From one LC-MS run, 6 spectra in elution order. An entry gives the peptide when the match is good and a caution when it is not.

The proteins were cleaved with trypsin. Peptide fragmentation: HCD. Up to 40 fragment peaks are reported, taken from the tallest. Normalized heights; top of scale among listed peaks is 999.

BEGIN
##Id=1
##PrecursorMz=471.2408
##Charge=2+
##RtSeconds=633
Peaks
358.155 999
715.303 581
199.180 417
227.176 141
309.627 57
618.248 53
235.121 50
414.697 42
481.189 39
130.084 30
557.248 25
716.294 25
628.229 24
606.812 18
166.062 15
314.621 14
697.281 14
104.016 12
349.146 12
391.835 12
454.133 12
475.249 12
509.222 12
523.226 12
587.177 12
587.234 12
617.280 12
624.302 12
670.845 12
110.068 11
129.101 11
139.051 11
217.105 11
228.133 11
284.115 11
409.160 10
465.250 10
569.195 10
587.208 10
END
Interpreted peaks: y3 +C(pam)C(cam)K at 481.19 | y4 +H at 618.25 | y4²⁺ at 309.63 | y5 +P at 715.30 | y5²⁺ at 358.16 | y6²⁺ +I at 414.70 | b2 +II at 227.18 | y1-H2O at 129.10 | y1-NH3 at 130.08 | a2 at 199.18 | internal PH at 235.12 | internal PHC(pam)C(cam) at 569.20
Peptide: IIPHC(pam)C(cam)K
Est. probability: 0.75

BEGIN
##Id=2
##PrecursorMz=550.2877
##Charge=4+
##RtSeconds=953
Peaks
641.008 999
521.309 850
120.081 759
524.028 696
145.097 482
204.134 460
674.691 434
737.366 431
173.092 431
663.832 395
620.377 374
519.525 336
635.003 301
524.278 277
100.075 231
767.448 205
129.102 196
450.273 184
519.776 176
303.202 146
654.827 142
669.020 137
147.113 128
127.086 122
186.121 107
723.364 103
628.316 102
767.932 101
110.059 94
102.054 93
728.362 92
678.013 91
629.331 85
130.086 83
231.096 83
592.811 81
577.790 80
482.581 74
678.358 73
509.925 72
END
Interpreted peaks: y1 +K at 147.11 | y2 +G at 204.13 | y3 +V at 303.20 | y4 +F at 450.27 | y5 +A at 521.31 | y6 +V at 620.38 | y7 +F at 767.45 | b2 +AT at 173.09 | y1-H2O at 129.10 | y1-NH3 at 130.09 | a2 at 145.10 | imm E at 102.05 | imm F at 120.08
Peptide: ATEEQLK(cam)TVMENFVAFVGK
Est. probability: 0.10
Other possibilities: ATE(cam)EQLKTVMENFVAFVGK, probability 0.10; ATEE(cam)QLKTVMENFVAFVGK, probability 0.10; ATEEQLKTVME(cam)NFVAFVGK, probability 0.10

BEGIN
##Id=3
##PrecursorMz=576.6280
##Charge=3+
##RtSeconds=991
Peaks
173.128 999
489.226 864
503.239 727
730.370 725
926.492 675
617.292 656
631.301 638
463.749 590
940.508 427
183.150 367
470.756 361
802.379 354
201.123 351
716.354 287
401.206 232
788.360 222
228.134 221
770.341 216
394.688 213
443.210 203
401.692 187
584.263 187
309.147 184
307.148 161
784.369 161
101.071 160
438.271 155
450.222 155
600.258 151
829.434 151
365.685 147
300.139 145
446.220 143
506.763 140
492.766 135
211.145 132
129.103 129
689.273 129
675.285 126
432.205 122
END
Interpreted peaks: y3 +PC(pam)R at 446.22 | y4 +G at 503.24 | y5 +Q at 631.30 | y6 +V at 730.37 | y6²⁺ at 365.69 | y8 +PI at 940.51 | y8²⁺ at 470.76 | b2 +TV at 201.12 | b4 +EA at 401.21 | b6 +C(cam)N at 675.29 | b7 +L at 788.36 | b7-H2O at 770.34 | a2 at 173.13 | internal LP-CO at 183.15 | internal LP at 211.15 | internal NL at 228.13 | internal NLPI at 438.27 | imm Q at 101.07
Peptide: TVEAC(cam)NLPIVQGPC(pam)R
Est. probability: 0.70

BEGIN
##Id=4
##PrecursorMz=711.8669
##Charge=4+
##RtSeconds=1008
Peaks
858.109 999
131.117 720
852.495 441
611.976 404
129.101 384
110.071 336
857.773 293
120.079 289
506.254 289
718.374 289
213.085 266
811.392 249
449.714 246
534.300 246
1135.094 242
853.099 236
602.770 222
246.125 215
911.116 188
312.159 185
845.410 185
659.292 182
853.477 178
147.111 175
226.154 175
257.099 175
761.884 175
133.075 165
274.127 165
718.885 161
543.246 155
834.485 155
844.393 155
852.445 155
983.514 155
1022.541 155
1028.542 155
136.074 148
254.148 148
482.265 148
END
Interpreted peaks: y1 +K at 147.11 | y8 at 852.50 | y13²⁺ at 718.37 | y14²⁺ +S at 761.88 | y17³⁺ +PVD at 611.98 | y19²⁺ +PI at 1022.54 | y21²⁺ +PK at 1135.09 | y24³⁺ +AGC(pam) at 857.77 | y25³⁺ +C(cam) at 911.12 | b2 +LC(cam) at 274.13 | b8²⁺ at 449.71 | b9²⁺ +I at 506.25 | b15²⁺ at 811.39 | y1-H2O at 129.10 | y8-H2O at 834.49 | y9-H2O²⁺ at 482.27 | a2 at 246.13 | internal PD at 213.09 | internal PK at 226.15 | imm H at 110.07
Peptide: LC(cam)AGC(pam)PKPIPVDSPDLEEPLSHSIAK
Est. probability: 0.35

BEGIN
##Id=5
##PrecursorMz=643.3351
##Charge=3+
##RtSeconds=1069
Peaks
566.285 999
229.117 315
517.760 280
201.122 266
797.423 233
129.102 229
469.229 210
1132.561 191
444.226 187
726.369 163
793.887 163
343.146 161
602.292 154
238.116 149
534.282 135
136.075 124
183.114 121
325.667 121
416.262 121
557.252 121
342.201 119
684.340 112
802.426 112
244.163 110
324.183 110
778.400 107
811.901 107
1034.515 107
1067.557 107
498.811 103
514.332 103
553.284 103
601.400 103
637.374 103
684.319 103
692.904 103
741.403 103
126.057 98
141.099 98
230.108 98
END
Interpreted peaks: y4 at 416.26 | y6 +YM(ox) at 726.37 | y8²⁺ +PN at 469.23 | y9 +P at 1034.52 | y9²⁺ at 517.76 | y10²⁺ +P at 566.29 | y14²⁺ at 793.89 | b2 +EV at 229.12 | b3 +I at 342.20 | b6 +PAC(pam) at 684.34 | b7 +L at 797.42 | a2 at 201.12 | internal PAC(pam) at 343.15 | internal PAC(pam)LP at 553.28 | imm Y at 136.08
Peptide: EVIPAC(pam)LPPPNYM(ox)VAAR
Est. probability: 0.70

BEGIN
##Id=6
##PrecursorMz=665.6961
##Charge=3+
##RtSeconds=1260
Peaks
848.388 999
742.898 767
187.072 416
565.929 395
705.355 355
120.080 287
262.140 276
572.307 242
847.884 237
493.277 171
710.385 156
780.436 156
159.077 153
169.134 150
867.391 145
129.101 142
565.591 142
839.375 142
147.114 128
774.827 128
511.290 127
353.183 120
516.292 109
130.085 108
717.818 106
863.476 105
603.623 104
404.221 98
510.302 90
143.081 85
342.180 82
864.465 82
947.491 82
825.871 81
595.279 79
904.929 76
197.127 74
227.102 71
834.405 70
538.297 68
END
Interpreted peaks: y1 +K at 147.11 | y6 at 705.36 | y6²⁺ at 353.18 | y7 +E at 834.41 | y8 +L at 947.49 | y10²⁺ +PV at 572.31 | y13²⁺ +PPF at 742.90 | b2 +AA at 143.08 | b6 at 511.29 | y1-H2O at 129.10 | y1-NH3 at 130.09 | b6-H2O at 493.28 | internal PPF at 342.18 | imm F at 120.08
Peptide: AAPASIPPFPVLEPVTSC(pam)K
Est. probability: 0.35